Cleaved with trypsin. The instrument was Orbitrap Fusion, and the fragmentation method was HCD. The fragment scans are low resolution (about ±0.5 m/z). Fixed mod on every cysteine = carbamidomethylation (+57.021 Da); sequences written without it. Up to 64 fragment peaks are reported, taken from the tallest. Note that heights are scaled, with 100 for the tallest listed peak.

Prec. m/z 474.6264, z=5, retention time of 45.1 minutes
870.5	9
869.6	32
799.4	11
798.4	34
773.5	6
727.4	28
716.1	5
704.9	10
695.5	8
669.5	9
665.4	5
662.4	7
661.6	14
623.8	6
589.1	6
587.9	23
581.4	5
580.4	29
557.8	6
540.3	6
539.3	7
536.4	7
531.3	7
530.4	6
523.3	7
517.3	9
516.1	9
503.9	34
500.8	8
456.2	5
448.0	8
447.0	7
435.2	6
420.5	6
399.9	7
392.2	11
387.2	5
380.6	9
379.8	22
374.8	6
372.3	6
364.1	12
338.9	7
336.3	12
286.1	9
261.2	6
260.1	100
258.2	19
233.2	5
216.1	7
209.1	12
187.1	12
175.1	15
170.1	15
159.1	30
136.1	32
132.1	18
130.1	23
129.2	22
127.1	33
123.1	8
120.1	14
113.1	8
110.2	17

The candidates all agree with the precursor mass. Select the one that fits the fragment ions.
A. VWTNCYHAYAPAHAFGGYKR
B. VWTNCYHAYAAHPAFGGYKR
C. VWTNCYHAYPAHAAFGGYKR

C, sequence VWTNCYHAYPAHAAFGGYKR.

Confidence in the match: confident, 99%
Fragment ions: 110.2 imm. H, 120.1 imm. F, 136.1 imm. Y, 159.1 imm. W, 175.1 y1, 258.2 a2, 286.1 b2, 364.1 y6²⁺, 387.2 b3, 392.2 y11³⁺, 399.9 y7²⁺, 435.2 y8²⁺, 503.9 y9²⁺, 523.3 y4, 539.3 y10²⁺, 580.4 y5, 581.4 y5 13C, 587.9 y11²⁺, 669.5 y12²⁺, 704.9 y13²⁺, 727.4 y6, 773.5 y14²⁺, 798.4 y7, 799.4 y7 13C, 869.6 y8, 870.5 y8 13C